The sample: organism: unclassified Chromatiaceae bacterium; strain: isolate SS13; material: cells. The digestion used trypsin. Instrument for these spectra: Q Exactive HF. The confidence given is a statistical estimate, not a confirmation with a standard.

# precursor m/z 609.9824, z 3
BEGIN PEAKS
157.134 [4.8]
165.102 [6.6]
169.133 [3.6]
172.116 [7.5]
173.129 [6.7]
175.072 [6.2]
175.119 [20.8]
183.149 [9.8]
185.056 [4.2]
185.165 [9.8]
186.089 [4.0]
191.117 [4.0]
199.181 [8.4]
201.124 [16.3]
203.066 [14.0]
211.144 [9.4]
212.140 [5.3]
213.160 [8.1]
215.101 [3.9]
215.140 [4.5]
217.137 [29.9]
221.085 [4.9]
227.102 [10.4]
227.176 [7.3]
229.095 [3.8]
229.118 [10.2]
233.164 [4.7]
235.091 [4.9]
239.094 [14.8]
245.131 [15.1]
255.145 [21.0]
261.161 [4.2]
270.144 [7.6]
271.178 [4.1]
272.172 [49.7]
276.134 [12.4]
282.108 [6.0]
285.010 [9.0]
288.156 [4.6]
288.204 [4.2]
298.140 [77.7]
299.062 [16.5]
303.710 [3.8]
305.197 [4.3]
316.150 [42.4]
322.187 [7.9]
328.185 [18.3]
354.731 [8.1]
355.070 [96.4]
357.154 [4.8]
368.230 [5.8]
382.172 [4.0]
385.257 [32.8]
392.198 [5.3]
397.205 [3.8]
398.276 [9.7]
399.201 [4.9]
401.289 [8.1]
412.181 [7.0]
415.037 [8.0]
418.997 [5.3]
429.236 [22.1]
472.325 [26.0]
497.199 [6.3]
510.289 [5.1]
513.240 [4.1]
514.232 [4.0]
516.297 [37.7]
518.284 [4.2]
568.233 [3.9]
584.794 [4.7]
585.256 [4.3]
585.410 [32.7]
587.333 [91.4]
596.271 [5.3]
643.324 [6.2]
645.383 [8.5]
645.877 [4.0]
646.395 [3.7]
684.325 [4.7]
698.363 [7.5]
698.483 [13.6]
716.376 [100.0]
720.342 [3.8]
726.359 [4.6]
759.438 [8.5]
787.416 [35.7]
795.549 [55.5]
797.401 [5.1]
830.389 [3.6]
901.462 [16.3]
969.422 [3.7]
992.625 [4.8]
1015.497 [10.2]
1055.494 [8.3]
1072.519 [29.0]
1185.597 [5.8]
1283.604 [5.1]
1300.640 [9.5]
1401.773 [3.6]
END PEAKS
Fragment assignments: 175.119 is y(1)+, 272.172 is y(2)+, 385.257 is y(3)+, 516.297 is y(4)+, 587.333 is y(5)+, 716.376 is y(6)+, 787.416 is y(7)+, 901.462 is y(8)+, 1015.497 is y(9)+, 1072.519 is y(10)+, 1185.597 is y(11)+, 1300.640 is y(12)+, 203.066 is b(2)+, 316.150 is b(3)+, 429.236 is b(4)+, 643.324 is b(6)+, 255.145 is y(2)-NH3+, 368.230 is y(3)-NH3+, 698.363 is y(6)-H2O+, 1055.494 is y(10)-NH3+, 584.794 is y(11)-NH3++, 1283.604 is y(12)-NH3+, 185.056 is b(2)-H2O+, 298.140 is b(3)-H2O+, 510.289 is b(5)-H2O+, 175.072 is a(2)+, 288.156 is a(3)+, 173.129 is int. SI-CO, 183.149 is int. LP-CO, 185.165 is int. IV-CO, 186.089 is int. NA, 199.181 is int. II-CO, 201.124 is int. SI, 211.144 is int. LP, 213.160 is int. IV, 215.101 is int. VD, 217.137 is int. ML-CO, 227.176 is int. II, 229.095 is int. NN, 229.118 is int. DL, 245.131 is int. ML, 328.185 is int. IVD, 357.154 is int. GNNA, 399.201 is int. LGNN
Putative IDs:
  DSIIVDLGNNAEAMLPR	almost certain
Modifications: none
Chemical formula: C77H130N22O27S
Monoisotopic mass: 1826.9196 Da
Backbone bonds with an ion: 15 of 16
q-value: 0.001